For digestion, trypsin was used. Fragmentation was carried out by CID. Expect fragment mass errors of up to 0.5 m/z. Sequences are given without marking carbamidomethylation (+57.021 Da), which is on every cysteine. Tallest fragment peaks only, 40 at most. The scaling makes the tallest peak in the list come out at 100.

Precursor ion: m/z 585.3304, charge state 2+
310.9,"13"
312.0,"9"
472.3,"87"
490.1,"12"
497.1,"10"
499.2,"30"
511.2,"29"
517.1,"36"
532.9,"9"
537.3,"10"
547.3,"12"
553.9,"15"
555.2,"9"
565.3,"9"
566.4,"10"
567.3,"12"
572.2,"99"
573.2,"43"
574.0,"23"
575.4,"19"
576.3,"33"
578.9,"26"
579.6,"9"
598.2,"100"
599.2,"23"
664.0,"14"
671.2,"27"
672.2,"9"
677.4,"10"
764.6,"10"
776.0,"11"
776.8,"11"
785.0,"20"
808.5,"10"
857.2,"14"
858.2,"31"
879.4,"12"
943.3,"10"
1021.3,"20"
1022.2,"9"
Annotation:
mz,ion
572.2,y6
671.2,y7 +V
499.2,b5
598.2,b6 +V
808.5,b8 +PL
879.4,b9 +A
555.2,y6-NH3
677.4,b7-H2O
576.3,prec-H2O^2
573.2,y6+i
599.2,b6+i
672.2,y7+i
Likeliest peptide: VDKGVVPLAGTN, 0.75
Precursor neutral mass: 1168.646 Da